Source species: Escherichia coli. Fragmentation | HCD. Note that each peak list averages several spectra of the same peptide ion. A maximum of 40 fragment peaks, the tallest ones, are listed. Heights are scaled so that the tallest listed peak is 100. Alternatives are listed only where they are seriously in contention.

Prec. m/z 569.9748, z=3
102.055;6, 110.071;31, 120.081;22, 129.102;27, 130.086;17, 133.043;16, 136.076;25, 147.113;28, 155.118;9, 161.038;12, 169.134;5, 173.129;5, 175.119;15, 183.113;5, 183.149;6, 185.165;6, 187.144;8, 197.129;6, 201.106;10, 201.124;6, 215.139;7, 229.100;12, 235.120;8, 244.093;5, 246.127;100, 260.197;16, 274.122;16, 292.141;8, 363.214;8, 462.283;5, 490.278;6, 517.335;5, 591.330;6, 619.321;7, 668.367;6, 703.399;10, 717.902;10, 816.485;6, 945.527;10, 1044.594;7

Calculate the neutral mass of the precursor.
Multiplying (m/z − 1.00728) by 3 gives a neutral mass of 1706.903 Da.

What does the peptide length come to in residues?
16 amino acid residues.

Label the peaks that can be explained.
imm E = 102.055, imm H = 110.071, y1-H2O = 129.102, y1-NH3 = 130.086, a1 = 133.043, y1 = 147.113, internal TV-CO = 173.129, internal TV-H2O = 183.113, internal TV = 201.124, internal PH = 235.120, internal GEG = 244.093, a2 = 246.127, y2 = 260.197, b2 = 274.122, internal GPH = 292.141, y5 = 517.335, y11^2 = 591.330, y13^2 = 668.367, y7 = 703.399, y14^2 = 717.902, y8 = 816.485, y9 = 945.527, y10 = 1044.594

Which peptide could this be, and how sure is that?
C(+57.02)IVGPHVEIGEGTVLK, probability 99%

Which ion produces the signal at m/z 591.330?
It is y11^2 at m/z 591.330: the last 11 residues (HVEIGEGTVLK), charge 2+.